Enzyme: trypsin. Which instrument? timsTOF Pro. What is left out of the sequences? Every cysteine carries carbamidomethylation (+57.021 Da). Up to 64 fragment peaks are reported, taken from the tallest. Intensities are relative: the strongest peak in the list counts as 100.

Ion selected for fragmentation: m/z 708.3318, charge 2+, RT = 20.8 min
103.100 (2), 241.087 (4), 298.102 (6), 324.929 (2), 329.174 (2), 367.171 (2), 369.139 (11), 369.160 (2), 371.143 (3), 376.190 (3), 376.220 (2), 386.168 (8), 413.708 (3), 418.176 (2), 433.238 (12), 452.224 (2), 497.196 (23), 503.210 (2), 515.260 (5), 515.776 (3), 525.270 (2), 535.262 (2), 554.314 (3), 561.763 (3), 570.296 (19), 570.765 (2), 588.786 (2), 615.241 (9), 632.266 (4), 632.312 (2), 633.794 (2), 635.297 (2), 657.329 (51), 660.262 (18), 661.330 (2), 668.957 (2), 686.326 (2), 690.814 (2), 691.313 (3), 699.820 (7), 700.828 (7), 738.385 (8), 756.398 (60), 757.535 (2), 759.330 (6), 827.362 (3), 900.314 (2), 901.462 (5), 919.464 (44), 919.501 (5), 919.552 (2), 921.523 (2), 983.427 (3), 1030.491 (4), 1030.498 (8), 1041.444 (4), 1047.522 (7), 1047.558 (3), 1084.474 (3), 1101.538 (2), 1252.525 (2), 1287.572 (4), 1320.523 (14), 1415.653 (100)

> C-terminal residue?
Lysine [K].

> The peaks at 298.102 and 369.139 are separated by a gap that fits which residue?
The spacing comes out at 71.037. That corresponds to alanine (A), residue mass 71.037.

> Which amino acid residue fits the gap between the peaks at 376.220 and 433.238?
Spacing 57.018 -> glycine (G), residue mass 57.021.

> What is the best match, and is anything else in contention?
{"[-17.0265]-QEGAQYVSHGATGK": "secure, 99%"}

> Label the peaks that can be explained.
b3 at 298.102 | y7(2+) at 329.174 | HGAT internal at 367.171 | b4 at 369.139 | y4 at 376.220 | EGAQ internal at 386.168 | y5 at 433.238 | b5 at 497.196 | y10-H2O(2+) at 515.260 | y6 at 570.296 | a6 at 632.266 | y7 at 657.329 | b6 at 660.262 | p-NH3(2+) at 699.820 | y8-H2O at 738.385 | y8 at 756.398 | b7 at 759.330 | y9-H2O at 901.462 | y9 at 919.464 | b9 at 983.427 | y10-NH3 at 1030.498 | y10 at 1047.522 | y11-NH3 at 1101.538 | b13-NH3 at 1252.525 | y13-NH3 at 1287.572 | p at 1415.653

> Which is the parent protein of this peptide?
Argininosuccinate synthase (A0A8C7U1K8, Oncorhynchus mykiss), residues 130 to 143; the same sequence is also encoded elsewhere (other genes: 12).